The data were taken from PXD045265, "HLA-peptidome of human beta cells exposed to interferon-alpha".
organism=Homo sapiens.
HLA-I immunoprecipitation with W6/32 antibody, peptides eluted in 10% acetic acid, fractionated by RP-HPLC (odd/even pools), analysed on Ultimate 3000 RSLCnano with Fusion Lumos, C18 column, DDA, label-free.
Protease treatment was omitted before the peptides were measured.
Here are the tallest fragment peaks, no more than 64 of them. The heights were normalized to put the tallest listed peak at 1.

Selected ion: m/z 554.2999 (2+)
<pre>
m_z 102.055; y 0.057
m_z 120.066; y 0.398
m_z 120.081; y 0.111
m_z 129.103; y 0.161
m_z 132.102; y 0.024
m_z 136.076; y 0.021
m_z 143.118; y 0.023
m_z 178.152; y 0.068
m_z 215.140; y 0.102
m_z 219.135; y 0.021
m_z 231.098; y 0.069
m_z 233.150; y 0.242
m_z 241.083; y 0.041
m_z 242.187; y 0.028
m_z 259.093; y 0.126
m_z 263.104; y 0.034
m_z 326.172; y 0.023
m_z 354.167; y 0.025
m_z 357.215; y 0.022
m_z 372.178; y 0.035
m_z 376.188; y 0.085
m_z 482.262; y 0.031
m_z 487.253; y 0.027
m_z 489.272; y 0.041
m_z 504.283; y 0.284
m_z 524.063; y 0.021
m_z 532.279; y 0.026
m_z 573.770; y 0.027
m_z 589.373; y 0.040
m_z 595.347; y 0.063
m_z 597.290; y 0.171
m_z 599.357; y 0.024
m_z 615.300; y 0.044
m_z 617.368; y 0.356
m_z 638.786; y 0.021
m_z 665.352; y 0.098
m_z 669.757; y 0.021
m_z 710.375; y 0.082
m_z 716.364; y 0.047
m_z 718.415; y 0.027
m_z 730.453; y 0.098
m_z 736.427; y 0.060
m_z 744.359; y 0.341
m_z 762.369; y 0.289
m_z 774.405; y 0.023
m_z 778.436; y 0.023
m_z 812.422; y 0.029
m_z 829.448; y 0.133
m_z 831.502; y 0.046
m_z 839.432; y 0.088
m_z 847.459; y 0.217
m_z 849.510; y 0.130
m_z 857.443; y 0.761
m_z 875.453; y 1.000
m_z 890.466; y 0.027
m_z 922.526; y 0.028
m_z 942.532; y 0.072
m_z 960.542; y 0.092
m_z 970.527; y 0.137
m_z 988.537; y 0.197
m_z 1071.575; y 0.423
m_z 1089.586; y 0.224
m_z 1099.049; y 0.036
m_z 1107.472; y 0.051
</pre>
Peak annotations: 120.066 (y1 +T), 233.150 (y2 +L), 736.427 (y6), 849.510 (y7 +I), 259.093 (b2 +EE), 372.178 (b3 +I), 615.300 (b5 +KD), 762.369 (b6 +F), 875.453 (b7 +L), 988.537 (b8 +L), 215.140 (y2-H2O), 718.415 (y6-H2O), 831.502 (y7-H2O), 960.542 (y8-H2O), 241.083 (b2-H2O), 354.167 (b3-H2O), 482.262 (b4-H2O), 597.290 (b5-H2O), 744.359 (b6-H2O), 857.443 (b7-H2O), 970.527 (b8-H2O), 102.055 (a1), 231.098 (a2), 847.459 (a7), 242.187 (int. IK), 263.104 (int. DF), 357.215 (int. IKD), 376.188 (int. DFL), 489.272 (int. DFLL), 504.283 (int. IKDF), 120.081 (imm F)
Putative IDs:
* EEIKDFLLT: 99%
Mods: none; Monoisotopic mass: 1106.5859 Da; Precursor mass error: -0.6 ppm; Intensity explained: 68%; Protein: Large ribosomal subunit protein eL38 (RPL38, P63173); Measured neutral mass: 1106.585 Da